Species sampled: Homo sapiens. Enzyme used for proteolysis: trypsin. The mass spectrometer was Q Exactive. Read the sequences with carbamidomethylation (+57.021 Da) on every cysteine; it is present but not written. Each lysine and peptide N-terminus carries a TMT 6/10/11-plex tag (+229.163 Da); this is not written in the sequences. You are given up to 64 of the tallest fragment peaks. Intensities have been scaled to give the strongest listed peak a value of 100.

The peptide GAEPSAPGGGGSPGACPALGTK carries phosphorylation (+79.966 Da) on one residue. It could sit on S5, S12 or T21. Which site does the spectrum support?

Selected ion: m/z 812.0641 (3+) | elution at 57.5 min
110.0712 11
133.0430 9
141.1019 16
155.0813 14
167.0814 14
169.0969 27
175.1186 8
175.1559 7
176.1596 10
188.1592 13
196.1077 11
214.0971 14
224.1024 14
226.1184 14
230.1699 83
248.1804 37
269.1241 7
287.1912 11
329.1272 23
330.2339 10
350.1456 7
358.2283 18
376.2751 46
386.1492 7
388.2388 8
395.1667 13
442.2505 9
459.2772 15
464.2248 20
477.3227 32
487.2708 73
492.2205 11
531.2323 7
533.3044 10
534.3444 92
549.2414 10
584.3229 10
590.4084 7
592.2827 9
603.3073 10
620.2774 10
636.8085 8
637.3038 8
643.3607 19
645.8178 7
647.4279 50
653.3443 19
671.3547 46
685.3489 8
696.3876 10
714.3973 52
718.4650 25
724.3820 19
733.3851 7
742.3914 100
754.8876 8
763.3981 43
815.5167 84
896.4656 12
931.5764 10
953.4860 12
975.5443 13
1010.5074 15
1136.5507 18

The modification is on S12: GAEPSAPGGGGS(ph)PGACPALGTK. b5 at 671.3547, b6 at 742.3914 and b10 at 1010.5074: consistent with S12, not with S5. Compatible with y3 at 534.3444, y4 at 647.4279 and y6 at 815.5167: S12. Not compatible: T21.

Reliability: secure, 99%
Fragment annotation:
742.3914 b6
534.3444 y3
815.5167 y6
230.1699 tag ion
487.2708 b3
714.3973 a6
647.4279 y4
376.2751 y1
671.3547 b5
477.3227 y2
169.0969 int AP
718.4650 y5
329.1272 int ACP
653.3443 b5-H2O
643.3607 a5
724.3820 b6-H2O
1136.5507 b12-H3PO4
358.2283 b2
141.1019 int AP-CO
459.2772 a3
1010.5074 b10
226.1184 int APG
155.0813 int PG
975.5443 y7
953.4860 b9
896.4656 b8
287.1912 b1
330.2339 a2
584.3229 b4
133.0430 Imm-C(cam)
386.1492 int PGAC
269.1241 int PGGG